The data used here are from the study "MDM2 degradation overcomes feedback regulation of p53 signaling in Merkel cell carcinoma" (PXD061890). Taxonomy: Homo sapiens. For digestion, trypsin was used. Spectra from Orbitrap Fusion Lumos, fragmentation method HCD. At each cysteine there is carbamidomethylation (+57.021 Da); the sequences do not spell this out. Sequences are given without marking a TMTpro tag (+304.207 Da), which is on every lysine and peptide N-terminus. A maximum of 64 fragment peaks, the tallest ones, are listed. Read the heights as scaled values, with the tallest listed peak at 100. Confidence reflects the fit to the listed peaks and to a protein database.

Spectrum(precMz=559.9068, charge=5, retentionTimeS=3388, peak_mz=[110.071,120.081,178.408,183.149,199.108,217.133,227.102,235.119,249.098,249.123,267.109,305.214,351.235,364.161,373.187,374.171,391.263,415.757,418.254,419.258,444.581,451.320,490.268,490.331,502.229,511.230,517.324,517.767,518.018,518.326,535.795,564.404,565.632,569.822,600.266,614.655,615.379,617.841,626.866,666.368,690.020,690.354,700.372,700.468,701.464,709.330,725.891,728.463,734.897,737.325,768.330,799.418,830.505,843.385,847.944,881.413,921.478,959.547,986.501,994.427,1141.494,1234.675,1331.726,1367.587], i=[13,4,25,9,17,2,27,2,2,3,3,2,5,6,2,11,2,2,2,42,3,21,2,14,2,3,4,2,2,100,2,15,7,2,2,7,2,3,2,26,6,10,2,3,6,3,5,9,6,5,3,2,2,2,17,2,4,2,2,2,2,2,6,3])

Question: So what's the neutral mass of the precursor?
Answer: Take the m/z, subtract 1.00728, multiply what remains by 5, and you get 2794.498 Da.

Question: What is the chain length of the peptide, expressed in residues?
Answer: Its length is 18 residues.

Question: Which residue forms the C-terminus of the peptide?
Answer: K, lysine.

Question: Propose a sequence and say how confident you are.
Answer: NVPLPEFPEHPFQEEHLK, 99%

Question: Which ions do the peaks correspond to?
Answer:
110.071,Imm-H
120.081,Imm-F
199.108,internal PE-CO
227.102,internal PE
235.119,internal HP
249.098,internal EH-H2O
267.109,internal EH
305.214,intact tag
351.235,y3^2+
364.161,internal PEH
373.187,internal PFQ
374.171,internal PEF
391.263,a1
415.757,y4^2+
419.258,b1
444.581,y8^3+
451.320,y1
490.268,y9^3+
490.331,a2
502.229,internal PFQE
511.230,internal FPEH
518.326,b2
535.795,y6-NH3^2+
564.404,y2
565.632,y11^3+
600.266,internal PEFPE
614.655,y12^3+
615.379,b3
617.841,y7^2+
666.368,y8^2+
690.020,y14^3+
690.354,y14^3+ iso1
700.468,a4
701.464,y3
725.891,y9-H2O^2+
728.463,b4
734.897,y9^2+
737.325,internal PEFPEH
768.330,internal PFQEEH
799.418,y10^2+
830.505,y4
847.944,y11^2+
921.478,y12^2+
959.547,y5
1234.675,y7
1331.726,y8

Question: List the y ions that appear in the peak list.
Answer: y1, y2, y3, y4, y5, y7, y8, y9, y10, y11, y12 and y14.

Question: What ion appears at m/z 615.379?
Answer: m/z 615.379 is labelled b3, which refers to the first 3 residues (NVP), charge 1+.

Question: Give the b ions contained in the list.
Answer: b1, b2, b3 and b4.

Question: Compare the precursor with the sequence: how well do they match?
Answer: Compared with the calculated m/z (559.9061), the error amounts to +1.3 ppm.